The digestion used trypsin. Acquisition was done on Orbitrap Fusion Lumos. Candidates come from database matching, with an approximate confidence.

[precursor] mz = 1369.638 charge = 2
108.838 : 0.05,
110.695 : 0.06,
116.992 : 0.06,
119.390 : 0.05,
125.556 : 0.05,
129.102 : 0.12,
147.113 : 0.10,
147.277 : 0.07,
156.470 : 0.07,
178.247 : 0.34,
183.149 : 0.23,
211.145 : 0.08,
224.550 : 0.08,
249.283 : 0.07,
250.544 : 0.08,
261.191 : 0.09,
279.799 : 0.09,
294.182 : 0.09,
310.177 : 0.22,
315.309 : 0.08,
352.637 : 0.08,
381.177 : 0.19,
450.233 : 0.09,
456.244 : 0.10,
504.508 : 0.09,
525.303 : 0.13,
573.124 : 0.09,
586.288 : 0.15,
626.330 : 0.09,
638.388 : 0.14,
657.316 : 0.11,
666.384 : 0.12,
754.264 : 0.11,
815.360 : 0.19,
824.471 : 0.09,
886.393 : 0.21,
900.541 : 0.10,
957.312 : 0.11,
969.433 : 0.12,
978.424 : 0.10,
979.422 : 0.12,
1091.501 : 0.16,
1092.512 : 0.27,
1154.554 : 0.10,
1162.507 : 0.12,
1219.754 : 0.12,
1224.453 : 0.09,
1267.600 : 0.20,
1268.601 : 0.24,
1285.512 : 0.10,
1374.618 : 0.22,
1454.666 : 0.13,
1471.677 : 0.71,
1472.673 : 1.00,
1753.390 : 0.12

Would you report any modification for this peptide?
The answer is no.

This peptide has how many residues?
The peptide has 24 residues.

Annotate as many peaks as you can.
129.102 -> y1-H2O+, 147.113 -> y1+, 183.149 -> a2+, 211.145 -> b2+, 294.182 -> b3-H2O+, 310.177 -> y2+, 381.177 -> internal-PPAD, 456.244 -> b5+, 586.288 -> y4+, 638.388 -> a7+, 666.384 -> b7+, 815.360 -> y6+, 886.393 -> y15++, 978.424 -> y7+, 979.422 -> y7+ isotope, 1091.501 -> y8+, 1267.600 -> b12+, 1268.601 -> b12+ isotope, 1374.618 -> y11+, 1454.666 -> y12-NH3+, 1471.677 -> y12+, 1472.673 -> y12+ isotope

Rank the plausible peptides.
#1 IPTSGPIWDDANPPADLYNDFEYK	high, 99%

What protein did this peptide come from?
Peptidase (CTI16_09545, A0AAJ3RHE9), residues 66 to 89; the same sequence is also encoded elsewhere (other genes: 3).